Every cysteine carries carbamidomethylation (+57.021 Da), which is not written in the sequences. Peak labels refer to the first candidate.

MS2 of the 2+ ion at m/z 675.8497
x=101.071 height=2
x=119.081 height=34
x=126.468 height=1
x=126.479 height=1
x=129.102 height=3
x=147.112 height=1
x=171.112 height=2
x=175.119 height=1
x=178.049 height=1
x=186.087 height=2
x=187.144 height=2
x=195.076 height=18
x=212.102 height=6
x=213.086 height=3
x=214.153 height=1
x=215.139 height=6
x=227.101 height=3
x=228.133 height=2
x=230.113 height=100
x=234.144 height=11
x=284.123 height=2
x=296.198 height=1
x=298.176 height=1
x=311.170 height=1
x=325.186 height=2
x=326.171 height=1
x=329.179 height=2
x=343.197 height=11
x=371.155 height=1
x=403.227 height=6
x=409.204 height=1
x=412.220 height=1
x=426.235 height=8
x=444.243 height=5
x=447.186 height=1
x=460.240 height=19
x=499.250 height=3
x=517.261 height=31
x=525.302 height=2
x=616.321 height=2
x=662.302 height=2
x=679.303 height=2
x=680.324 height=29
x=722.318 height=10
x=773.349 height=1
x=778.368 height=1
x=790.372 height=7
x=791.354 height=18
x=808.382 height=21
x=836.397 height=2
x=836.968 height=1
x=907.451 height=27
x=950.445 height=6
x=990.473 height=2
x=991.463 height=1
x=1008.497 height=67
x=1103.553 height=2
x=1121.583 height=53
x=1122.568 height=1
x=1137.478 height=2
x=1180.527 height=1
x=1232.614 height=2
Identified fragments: 147.112 y1 | 234.144 y2 | 460.240 y4 | 517.261 y5 | 680.324 y6 | 808.382 y7 | 907.451 y8 | 1008.497 y9 | 1121.583 y10 | 230.113 b2 | 343.197 b3 | 444.243 b4 | 129.102 y1-H2O | 499.250 y5-H2O | 790.372 y7-H2O | 791.354 y7-NH3 | 991.463 y9-NH3 | 1232.614 y11-NH3 | 616.321 y11-H2O 2+ | 212.102 b2-H2O | 213.086 b2-NH3 | 325.186 b3-H2O | 326.171 b3-NH3 | 426.235 b4-H2O | 525.302 b5-H2O | 187.144 int. IT-CO | 215.139 int. IT | 227.101 int. PE | 228.133 int. VQ | 284.123 int. GPE | 311.170 int. TVQ-H2O | 329.179 int. TVQ | 371.155 int. GPES | 447.186 int. YGPE | 101.071 imm(Q)
Proposed peptides:
#1 TQITVQYGPESK - very high, 99%
Mods: none
Formula: C59H95N15O21
Calculated monoisotopic mass: 1349.6827 Da
Error: +1.6 ppm
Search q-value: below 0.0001
Observed mass: 1349.685 Da
Order not fixed by the main ion series: T1-Q2, P9-E10

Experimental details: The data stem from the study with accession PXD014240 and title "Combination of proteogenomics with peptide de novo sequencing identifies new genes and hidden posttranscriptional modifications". The sample was prepared from Sordaria macrospora. Recorded for this sample: strain: R19027 (wild type); genotype: wild type; genome: PRJNA391581; material: mycelium; time: 7 days; medium: BMM liquid medium; method: trypsin digestion, pH 8. Peptides were generated by digestion with trypsin.